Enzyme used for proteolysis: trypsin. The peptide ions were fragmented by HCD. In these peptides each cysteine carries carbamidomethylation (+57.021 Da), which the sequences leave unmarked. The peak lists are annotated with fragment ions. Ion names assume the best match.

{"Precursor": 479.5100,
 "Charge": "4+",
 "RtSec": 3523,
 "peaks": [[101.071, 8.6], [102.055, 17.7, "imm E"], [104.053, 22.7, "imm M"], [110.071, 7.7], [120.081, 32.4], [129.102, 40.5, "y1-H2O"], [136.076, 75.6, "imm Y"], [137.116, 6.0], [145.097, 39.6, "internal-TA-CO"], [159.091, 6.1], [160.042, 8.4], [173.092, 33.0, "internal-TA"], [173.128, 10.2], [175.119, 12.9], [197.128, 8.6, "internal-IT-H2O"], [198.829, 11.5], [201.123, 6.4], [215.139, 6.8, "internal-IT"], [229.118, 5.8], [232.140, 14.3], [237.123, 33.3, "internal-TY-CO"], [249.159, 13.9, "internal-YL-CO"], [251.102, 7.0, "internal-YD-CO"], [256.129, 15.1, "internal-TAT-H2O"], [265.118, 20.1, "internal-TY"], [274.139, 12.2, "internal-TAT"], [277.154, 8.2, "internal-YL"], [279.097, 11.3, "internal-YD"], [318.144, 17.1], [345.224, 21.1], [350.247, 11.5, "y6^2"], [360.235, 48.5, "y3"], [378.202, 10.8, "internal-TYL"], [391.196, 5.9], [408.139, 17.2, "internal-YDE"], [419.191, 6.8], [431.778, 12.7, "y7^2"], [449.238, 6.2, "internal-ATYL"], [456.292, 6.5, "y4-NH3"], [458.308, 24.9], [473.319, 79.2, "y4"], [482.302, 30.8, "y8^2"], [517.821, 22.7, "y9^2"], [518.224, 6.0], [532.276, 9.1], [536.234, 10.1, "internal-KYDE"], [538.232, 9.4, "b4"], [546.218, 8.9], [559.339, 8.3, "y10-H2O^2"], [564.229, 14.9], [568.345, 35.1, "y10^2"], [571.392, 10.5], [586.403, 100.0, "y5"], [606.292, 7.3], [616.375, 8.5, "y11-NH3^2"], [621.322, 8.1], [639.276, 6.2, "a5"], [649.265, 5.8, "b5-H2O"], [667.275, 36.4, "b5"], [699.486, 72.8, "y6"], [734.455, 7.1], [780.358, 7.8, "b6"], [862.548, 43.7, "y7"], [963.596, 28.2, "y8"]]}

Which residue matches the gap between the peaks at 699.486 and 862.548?
Peak-to-peak difference 163.062; matches tyrosine (Y), residue mass 163.063.

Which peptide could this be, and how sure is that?
MKYDEITATYLLLGRK (0.90)

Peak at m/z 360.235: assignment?
m/z 360.235 is identified as y3, representing the last 3 residues (GRK), charge 1+.

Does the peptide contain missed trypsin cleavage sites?
2 skipped, after K2 and R15.

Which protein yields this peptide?
MAP/microtubule affinity-regulating kinase 3 (MARK3, P27448), residues 352 to 367.